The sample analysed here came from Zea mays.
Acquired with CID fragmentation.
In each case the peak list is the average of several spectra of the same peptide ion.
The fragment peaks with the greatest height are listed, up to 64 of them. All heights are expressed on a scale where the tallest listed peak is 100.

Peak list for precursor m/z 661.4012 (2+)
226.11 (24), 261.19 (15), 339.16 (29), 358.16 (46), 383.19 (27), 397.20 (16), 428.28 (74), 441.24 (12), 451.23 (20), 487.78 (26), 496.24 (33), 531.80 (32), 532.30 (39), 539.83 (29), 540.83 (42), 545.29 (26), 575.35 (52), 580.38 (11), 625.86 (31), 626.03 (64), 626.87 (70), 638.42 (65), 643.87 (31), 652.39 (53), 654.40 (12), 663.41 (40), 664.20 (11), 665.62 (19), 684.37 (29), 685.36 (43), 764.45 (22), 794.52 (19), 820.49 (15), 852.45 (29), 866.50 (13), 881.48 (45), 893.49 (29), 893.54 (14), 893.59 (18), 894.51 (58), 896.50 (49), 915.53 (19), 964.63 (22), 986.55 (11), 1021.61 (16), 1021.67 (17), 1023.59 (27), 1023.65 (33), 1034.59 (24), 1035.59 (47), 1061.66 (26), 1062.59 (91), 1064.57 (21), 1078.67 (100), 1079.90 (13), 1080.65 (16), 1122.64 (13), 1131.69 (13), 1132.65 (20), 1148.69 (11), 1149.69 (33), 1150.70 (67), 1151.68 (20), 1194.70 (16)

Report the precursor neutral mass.
(m/z − 1.00728) × 2 = 1320.788 Da.

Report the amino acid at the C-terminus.
That is lysine (K).

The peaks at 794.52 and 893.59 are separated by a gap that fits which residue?
The interval measures 99.07 and matches valine (V), residue mass 99.07.

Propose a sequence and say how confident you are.
ATAGGAVRPLPALK - almost certain

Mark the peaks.
428.28: y4, 638.42: y6, 794.52: y7, 893.59: y8, 964.63: y9, 1021.67: y10, 1078.67: y11, 539.83: y11^2, 1149.69: y12, 575.35: y12^2, 625.86: y13^2, 358.16: b5, 684.37: b8, 894.51: b10, 1062.59: b12, 531.80: b12^2, 1061.66: y11-17, 1132.65: y12-17, 226.11: b3-18, 487.78: b11-17^2, 1034.59: a12, 652.39: parent-18^2, 532.30: b12^2 13C

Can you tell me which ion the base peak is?
m/z: 1078.67 | Ion: y11 | Description: the last 11 residues (GGAVRPLPALK), charge 1+